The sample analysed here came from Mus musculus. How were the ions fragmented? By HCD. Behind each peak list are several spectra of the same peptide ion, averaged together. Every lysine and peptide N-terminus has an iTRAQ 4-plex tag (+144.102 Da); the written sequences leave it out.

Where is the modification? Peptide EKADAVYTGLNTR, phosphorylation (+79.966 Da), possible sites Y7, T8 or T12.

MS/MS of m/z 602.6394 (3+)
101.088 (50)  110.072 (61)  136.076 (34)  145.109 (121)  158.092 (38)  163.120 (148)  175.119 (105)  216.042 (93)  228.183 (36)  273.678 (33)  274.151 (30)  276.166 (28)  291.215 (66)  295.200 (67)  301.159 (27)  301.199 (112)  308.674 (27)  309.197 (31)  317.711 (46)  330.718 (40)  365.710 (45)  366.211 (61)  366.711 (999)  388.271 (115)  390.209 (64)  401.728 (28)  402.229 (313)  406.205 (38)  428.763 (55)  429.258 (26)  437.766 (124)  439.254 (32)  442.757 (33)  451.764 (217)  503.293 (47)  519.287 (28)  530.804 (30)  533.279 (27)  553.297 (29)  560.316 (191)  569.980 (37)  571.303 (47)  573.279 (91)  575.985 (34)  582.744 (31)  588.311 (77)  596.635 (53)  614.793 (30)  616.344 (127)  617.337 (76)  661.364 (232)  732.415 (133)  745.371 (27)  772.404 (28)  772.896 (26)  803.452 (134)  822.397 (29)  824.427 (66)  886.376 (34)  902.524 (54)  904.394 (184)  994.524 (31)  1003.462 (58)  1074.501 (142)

Take b7^2 at 573.279 and y6 at 661.364: this evidence fits Y7 and not T8. Y7 fits y5 at 560.316, b7^2 at 573.279 and y6 at 661.364; the alternative, T12, fails to. The modification is located at Y7, i.e. EKADAVY[+79.9663]TGLNTR.

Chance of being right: 99%
Fragment ions:
- 175.119: y1
- 276.166: y2
- 390.209: y3
- 503.293: y4
- 560.316: y5
- 661.364: y6
- 904.394: y7
- 1003.462: y8
- 1074.501: y9
- 274.151: b1
- 273.678: b2^2
- 309.197: b3^2
- 732.415: b4
- 366.711: b4^2
- 803.452: b5
- 402.229: b5^2
- 902.524: b6
- 451.764: b6^2
- 573.279: b7^2
- 158.092: y1-NH3
- 886.376: y7-H2O
- 442.757: b6-H2O^2
- 614.793: b8-H2O^2
- 569.980: p-H3PO4^3
- 596.635: p-H2O^3
- 136.076: immonium Y
- 216.042: immonium Y(ph)
- 145.109: tag ion